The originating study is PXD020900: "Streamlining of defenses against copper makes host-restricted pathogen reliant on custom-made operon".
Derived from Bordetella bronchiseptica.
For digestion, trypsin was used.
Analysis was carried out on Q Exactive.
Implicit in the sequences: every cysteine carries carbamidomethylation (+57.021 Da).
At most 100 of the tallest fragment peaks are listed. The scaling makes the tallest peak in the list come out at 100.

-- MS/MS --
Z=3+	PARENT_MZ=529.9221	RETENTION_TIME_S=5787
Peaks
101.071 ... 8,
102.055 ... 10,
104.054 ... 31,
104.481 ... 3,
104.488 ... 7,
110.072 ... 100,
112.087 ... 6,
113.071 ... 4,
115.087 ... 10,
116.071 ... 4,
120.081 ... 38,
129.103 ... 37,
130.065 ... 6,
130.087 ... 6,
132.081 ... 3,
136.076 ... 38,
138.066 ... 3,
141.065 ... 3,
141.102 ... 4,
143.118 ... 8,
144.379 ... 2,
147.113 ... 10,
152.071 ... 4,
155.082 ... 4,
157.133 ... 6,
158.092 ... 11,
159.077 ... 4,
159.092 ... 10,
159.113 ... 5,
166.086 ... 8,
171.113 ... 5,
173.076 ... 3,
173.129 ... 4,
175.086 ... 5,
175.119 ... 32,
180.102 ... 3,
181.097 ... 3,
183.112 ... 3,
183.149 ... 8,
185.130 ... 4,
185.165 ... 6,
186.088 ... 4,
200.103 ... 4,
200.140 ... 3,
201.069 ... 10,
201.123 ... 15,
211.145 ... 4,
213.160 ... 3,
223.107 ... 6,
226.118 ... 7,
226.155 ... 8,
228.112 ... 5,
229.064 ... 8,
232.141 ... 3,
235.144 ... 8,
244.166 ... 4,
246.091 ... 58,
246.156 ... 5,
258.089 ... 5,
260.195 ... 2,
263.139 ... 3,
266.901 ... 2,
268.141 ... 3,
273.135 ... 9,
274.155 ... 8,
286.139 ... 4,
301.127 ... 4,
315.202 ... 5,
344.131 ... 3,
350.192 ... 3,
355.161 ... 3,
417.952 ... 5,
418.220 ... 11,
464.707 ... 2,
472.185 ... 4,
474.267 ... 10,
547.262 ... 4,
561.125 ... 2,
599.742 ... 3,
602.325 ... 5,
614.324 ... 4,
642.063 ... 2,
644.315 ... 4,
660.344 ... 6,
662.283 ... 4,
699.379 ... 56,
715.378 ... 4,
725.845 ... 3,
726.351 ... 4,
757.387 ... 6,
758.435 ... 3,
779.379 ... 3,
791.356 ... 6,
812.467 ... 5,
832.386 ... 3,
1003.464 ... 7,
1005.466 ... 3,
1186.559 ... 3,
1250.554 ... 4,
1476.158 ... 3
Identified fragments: 101.07 Q immonium, 102.06 E immonium, 104.05 M immonium, 110.07 H immonium, 112.09 R-NH3 immonium, 136.08 Y immonium, 158.09 y1-NH3, 159.09 W immonium, 175.12 y1, 232.14 y2, 273.14 a2, 301.13 b2, 418.22 y3, 464.71 b7 2+, 547.26 y4, 644.32 y10 2+, 660.34 y5, 725.85 y11 2+, 726.35 y11 2+ 13C, 1003.46 y8
ID: HYQRPMDIEWGR
Est. probability: 99%
Molecular formula: C70H102N22O19S; Mass error: +2.0 ppm; Share of listed intensity explained: 35%; Backbone bonds with an ion: 8 of 11; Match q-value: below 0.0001; Protein's organism: Bordetella bronchiseptica